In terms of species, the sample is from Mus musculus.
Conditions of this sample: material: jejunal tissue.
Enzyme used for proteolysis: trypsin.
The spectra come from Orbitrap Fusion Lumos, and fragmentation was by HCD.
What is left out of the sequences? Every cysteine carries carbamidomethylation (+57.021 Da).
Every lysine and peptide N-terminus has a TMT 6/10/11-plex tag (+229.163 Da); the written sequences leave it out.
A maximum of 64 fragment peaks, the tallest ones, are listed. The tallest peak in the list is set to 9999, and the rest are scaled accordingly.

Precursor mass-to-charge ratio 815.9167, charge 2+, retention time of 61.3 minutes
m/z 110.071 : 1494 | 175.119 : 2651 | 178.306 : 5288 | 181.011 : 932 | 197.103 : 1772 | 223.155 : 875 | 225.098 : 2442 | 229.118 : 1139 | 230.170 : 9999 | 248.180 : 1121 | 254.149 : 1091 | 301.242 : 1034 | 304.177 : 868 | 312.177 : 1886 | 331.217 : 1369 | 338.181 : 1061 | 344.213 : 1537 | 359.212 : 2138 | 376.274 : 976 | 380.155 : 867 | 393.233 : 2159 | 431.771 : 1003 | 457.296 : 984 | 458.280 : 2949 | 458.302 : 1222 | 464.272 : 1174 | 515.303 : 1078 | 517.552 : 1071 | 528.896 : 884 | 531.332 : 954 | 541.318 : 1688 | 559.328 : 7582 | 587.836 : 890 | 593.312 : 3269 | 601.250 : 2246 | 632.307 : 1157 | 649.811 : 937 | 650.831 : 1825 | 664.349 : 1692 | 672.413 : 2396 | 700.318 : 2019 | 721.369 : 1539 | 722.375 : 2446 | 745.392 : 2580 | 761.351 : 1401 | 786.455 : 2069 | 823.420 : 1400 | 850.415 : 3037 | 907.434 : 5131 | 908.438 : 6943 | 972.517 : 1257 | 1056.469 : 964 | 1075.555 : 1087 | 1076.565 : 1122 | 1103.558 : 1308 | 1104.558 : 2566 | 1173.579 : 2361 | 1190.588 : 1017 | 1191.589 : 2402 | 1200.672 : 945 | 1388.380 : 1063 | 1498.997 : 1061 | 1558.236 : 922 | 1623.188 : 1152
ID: YAEAGEGPVSHLAT, probability 99%
Calculated monoisotopic mass: 1629.8201 Da; Precursor mass error: -0.8 ppm; Explained intensity: 27%; Bonds covered: 9 of 13; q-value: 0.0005; Protein: Microsomal triglyceride transfer protein large subunit (Mttp, O08601); Species: Mus musculus; Residues whose order the peaks leave open: P8-V9, H11-T14
Ions assigned:
m/z 110.071: imm H
m/z 230.170: whole tag
m/z 393.233: b1+
m/z 464.272: b2+
m/z 593.312: b3+
m/z 664.349: b4+
m/z 721.369: b5+
m/z 850.415: b6+
m/z 907.434: b7+
m/z 1075.555: a9+
m/z 1076.565: a9+ isotope
m/z 1103.558: b9+
m/z 1190.588: b10+